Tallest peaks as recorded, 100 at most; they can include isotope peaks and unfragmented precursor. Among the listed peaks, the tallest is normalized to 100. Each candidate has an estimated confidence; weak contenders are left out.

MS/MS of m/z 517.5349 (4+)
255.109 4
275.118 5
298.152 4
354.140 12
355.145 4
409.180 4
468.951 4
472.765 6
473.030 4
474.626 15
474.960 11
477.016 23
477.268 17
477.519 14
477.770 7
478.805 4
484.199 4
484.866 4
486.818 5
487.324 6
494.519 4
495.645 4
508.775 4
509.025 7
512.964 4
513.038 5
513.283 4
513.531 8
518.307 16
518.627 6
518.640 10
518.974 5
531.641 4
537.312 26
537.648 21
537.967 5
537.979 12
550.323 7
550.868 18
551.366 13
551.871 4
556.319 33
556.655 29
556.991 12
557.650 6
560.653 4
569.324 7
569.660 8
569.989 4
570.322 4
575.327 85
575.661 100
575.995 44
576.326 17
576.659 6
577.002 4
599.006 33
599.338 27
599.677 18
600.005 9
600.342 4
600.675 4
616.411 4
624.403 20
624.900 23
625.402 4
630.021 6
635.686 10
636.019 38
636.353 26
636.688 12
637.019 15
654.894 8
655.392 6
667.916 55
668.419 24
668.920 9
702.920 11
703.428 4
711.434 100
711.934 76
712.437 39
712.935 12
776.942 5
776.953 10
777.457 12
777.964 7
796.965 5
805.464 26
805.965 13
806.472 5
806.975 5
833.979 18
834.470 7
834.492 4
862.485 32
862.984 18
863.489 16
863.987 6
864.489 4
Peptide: GSQAGGGMSSFKTRVKSRIL [0.99]
Precursor mass error: +2.4 ppm | Backbone bonds with an ion: 11 of 19 | Organism: Mus musculus | Precursor neutral mass: 2066.110 Da
Ions assigned: 711.434 [y12^2], 575.661 [y16^3 13C], 575.327 [y16^3], 711.934 [y12^2 13C], 667.916 [y11^2], 575.995 [y16^3 13C2], 712.437 [y12^2 13C2], 599.006 [y17^3], 556.319 [y15^3], 862.485 [y16^2], 556.655 [y15^3 13C], 599.338 [y17^3 13C], 805.464 [y14^2], 537.312 [y14^3], 668.419 [y11^2 13C], 624.900 [y10^2 13C], 537.648 [y14^3 13C], 624.403 [y10^2], 833.979 [y15^2], 550.868 [y9^2], 599.677 [y17^3 13C2], 862.984 [y16^2 13C], 576.326 [y16^3 13C3], 863.489 [y16^2 13C2], 474.626 [y12^3], 805.965 [y14^2 13C], 551.366 [y9^2 13C], 537.979 [y14^3 13C2], 777.457 [y13^2 13C], 712.935 [y12^2 13C3], 556.991 [y15^3 13C2], 702.920 [y12-NH3^2], 474.960 [y12^3 13C], 776.953 [y13^2], 668.920 [y11^2 13C2], 513.531 [precursor-NH3^4 13C], 777.964 [y13^2 13C2], 863.987 [y16^2 13C3], 487.324 [y8^2 13C], 486.818 [y8^2], 513.038 [precursor-H2O^4], 806.472 [y14^2 13C2], 806.975 [y14^2 13C3], 513.283 [precursor-NH3^4], 703.428 [y12-NH3^2 13C], 551.871 [y9^2 13C2], 625.402 [y10^2 13C2], 255.109 [b3-H2O], 616.411 [y5]

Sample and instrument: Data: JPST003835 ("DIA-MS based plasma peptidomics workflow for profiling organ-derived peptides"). The sample was taken from Mus musculus. The peptides went into the measurement without being digested by a protease. Note that the instrument was timsTOF HT.